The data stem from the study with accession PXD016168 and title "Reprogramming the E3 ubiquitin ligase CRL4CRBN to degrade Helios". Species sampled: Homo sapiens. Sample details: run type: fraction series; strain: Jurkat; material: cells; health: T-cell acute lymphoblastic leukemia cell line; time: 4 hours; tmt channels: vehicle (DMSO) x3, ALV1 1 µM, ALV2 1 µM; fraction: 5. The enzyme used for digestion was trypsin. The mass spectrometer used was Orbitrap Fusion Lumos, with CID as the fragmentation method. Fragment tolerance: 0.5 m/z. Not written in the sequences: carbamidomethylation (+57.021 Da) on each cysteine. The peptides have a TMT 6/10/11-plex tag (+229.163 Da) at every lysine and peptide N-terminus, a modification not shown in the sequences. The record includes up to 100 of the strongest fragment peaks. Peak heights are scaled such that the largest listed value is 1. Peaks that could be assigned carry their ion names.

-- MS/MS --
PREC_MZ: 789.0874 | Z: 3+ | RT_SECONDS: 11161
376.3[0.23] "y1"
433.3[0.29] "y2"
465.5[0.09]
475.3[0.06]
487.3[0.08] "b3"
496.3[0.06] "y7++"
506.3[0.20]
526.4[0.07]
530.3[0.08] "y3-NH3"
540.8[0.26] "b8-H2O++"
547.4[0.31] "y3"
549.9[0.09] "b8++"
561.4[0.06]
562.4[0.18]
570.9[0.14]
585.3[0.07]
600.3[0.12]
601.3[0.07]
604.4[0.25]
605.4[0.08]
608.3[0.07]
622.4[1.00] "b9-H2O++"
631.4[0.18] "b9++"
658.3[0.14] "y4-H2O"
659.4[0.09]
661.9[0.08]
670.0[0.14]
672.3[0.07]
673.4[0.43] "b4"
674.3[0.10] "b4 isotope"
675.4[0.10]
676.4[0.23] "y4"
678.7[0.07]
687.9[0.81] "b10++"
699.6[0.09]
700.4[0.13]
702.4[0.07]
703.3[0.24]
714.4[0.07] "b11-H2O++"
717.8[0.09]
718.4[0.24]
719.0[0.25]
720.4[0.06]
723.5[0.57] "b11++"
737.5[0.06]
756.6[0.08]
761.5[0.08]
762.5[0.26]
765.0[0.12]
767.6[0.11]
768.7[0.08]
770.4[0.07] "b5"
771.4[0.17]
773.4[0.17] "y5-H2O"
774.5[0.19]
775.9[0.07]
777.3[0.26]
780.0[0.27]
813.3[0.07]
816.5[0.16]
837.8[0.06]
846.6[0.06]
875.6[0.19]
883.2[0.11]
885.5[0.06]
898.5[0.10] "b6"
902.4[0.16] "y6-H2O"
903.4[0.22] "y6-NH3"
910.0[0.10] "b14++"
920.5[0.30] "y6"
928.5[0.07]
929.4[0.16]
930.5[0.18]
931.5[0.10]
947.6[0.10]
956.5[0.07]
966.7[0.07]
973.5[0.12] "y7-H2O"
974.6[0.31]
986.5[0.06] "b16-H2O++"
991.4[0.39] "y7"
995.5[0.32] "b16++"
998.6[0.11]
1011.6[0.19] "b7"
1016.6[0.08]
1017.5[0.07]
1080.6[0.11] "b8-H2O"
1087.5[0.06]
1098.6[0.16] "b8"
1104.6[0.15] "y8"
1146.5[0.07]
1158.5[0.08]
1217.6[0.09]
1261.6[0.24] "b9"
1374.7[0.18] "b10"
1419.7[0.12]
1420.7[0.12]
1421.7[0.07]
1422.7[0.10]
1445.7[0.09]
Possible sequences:
1) GLSWPQLSYIAEDENGK (0.99)
Modified residues: only the fixed ones | Elemental formula: C101[13C]8H167N23[15N]2O33 | Share of listed intensity explained: 51% | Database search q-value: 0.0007 | Specificity: one end was not made by the enzyme | Order not shown by the fragments: G1-S3, E12-D13